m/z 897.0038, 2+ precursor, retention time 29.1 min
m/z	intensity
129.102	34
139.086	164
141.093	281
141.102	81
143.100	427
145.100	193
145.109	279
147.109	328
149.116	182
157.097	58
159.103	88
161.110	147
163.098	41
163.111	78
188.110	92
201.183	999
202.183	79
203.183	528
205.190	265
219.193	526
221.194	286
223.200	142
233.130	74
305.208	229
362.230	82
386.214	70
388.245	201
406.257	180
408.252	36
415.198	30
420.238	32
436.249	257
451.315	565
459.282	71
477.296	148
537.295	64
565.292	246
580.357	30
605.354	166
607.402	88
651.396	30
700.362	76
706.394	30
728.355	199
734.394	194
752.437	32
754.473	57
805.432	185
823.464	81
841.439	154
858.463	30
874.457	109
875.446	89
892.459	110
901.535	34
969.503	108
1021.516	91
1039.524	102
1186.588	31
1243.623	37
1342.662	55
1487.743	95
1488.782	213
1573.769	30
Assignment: [iTRAQ8plex]-TAQEASFFGVK[iTRAQ8plex] (secure)
Mods: an iTRAQ 8-plex tag on the N-terminus and an iTRAQ 8-plex tag on K11
Molecular formula: C68[13C]14H129N19[15N]2O23
Monoisotopic mass: 1791.9981 Da
Precursor error: -2.8 ppm
Bond coverage: 10 of 10
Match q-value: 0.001
Source protein: Putative modulator of DNA gyrase (MAE_33690, B0JMA6)
Measured neutral mass: 1791.993 Da
Stretches of unproven order: none
Peak labels: 305.208: tag ion, 406.257: b1, 451.315: y1, 459.282: b2-18, 477.296: b2, 605.354: b3, 607.402: y3, 706.394: a4, 734.394: b4, 754.473: y4, 805.432: b5, 874.457: b6-18, 875.446: b6-17, 892.459: b6, 901.535: y5, 1021.516: b7-18, 1039.524: b7, 1186.588: b8, 1243.623: b9, 1342.662: b10

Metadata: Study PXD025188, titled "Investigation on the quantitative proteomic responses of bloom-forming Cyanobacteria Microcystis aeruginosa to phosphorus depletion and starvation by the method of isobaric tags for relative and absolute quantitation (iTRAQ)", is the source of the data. Derived from Microcystis aeruginosa. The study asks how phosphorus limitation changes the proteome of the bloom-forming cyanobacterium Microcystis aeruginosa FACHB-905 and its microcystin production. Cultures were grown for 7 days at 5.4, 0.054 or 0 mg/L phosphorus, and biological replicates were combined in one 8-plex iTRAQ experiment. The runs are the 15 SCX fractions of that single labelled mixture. Conditions of this sample: strain: FACHB-905; material: cells; medium: BG-11 with varied phosphorus; time: 7 days; mixed conditions: phosphorus 5.4 mg/L (2 replicates), 0.054 mg/L (3 replicates), 0 mg/L (3 replicates); fraction: SCX fraction 6. The peptides come from proteins digested with trypsin. The peptide ions were fragmented by HCD; the mass spectrometer was Q Exactive HF.